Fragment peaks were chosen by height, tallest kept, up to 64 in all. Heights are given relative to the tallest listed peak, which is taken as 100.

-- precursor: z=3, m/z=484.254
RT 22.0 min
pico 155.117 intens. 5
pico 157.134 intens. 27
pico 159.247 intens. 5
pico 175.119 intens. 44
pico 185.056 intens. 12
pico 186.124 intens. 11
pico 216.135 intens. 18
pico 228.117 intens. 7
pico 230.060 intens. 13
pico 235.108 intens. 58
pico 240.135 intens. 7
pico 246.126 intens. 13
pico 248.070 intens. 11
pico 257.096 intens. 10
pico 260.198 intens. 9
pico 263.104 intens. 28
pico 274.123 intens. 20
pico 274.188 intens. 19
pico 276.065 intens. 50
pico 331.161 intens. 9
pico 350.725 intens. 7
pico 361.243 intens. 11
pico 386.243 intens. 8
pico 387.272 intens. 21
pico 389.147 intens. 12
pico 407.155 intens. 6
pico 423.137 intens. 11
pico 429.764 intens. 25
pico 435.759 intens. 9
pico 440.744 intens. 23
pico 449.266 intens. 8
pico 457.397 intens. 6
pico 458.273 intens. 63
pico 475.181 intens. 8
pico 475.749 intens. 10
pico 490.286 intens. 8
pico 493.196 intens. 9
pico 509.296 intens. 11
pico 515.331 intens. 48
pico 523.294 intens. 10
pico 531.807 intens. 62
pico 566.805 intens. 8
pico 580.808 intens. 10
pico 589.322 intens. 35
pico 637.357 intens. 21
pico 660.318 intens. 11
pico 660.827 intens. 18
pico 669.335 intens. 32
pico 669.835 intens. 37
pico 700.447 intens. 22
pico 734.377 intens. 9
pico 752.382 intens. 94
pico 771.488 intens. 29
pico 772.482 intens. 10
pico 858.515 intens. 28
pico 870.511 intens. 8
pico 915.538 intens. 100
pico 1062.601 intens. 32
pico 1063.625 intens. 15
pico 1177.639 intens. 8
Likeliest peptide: LC(+57.02)DFGSAK(+57.02)QLVR (90%)
Modifications: carbamidomethylation on C2 and carbamidomethylation on K8 | Calculated monoisotopic mass: 1449.7398 Da | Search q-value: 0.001 | Precursor neutral mass: 1449.740 Da
Identified fragments:
pico 155.117 intens. 5 = ?
pico 157.134 intens. 27 = ?
pico 159.247 intens. 5 = ?
pico 175.119 intens. 44 = y1
pico 185.056 intens. 12 = ?
pico 186.124 intens. 11 = ?
pico 216.135 intens. 18 = ?
pico 228.117 intens. 7 = ?
pico 230.060 intens. 13 = ?
pico 235.108 intens. 58 = internal-DF-CO
pico 240.135 intens. 7 = ?
pico 246.126 intens. 13 = a2
pico 248.070 intens. 11 = internal-C(+57.02)D-CO
pico 257.096 intens. 10 = ?
pico 260.198 intens. 9 = ?
pico 263.104 intens. 28 = internal-DF
pico 274.123 intens. 20 = b2
pico 274.188 intens. 19 = y2
pico 276.065 intens. 50 = internal-C(+57.02)D
pico 331.161 intens. 9 = ?
pico 350.725 intens. 7 = y5 2+
pico 361.243 intens. 11 = ?
pico 386.243 intens. 8 = y6 2+
pico 387.272 intens. 21 = y3
pico 389.147 intens. 12 = b3
pico 407.155 intens. 6 = internal-DFGS
pico 423.137 intens. 11 = internal-C(+57.02)DF
pico 429.764 intens. 25 = y7 2+
pico 435.759 intens. 9 = ?
pico 440.744 intens. 23 = ?
pico 449.266 intens. 8 = y8-H2O 2+
pico 457.397 intens. 6 = ?
pico 458.273 intens. 63 = y8 2+
pico 475.181 intens. 8 = ?
pico 475.749 intens. 10 = ?
pico 490.286 intens. 8 = ?
pico 493.196 intens. 9 = ?
pico 509.296 intens. 11 = ?
pico 515.331 intens. 48 = y4
pico 523.294 intens. 10 = y9-NH3 2+
pico 531.807 intens. 62 = y9 2+
pico 566.805 intens. 8 = ?
pico 580.808 intens. 10 = y10-NH3 2+
pico 589.322 intens. 35 = y10 2+
pico 637.357 intens. 21 = ?
pico 660.318 intens. 11 = ?
pico 660.827 intens. 18 = y11-NH3 2+
pico 669.335 intens. 32 = y11 2+
pico 669.835 intens. 37 = y11 2+ M+1
pico 700.447 intens. 22 = y5
pico 734.377 intens. 9 = ?
pico 752.382 intens. 94 = ?
pico 771.488 intens. 29 = y6
pico 772.482 intens. 10 = ?
pico 858.515 intens. 28 = y7
pico 870.511 intens. 8 = ?
pico 915.538 intens. 100 = y8
pico 1062.601 intens. 32 = y9
pico 1063.625 intens. 15 = ?
pico 1177.639 intens. 8 = y10

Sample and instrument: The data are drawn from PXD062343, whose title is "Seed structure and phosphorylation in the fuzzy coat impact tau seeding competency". Sample species: Homo sapiens. The study asks how tau filament core structure and phosphorylation of the disordered fuzzy coat affect tau seeding in primary neurons and mice. For the proteomics part, tau was phosphorylated in vitro with single kinases (CK1 delta, GSK3 beta, SAPK4) or a combination of all three. Excised gel bands were analysed by LC-MS/MS to map phosphorylation sites against untreated tau, with one run per treatment. Sample details: treatment: GSK3 beta + SAPK4 (MAPK13) + CK1 delta kinases. The sample was digested using trypsin. Fragment spectra were generated by HCD and measured on Orbitrap Exploris 480.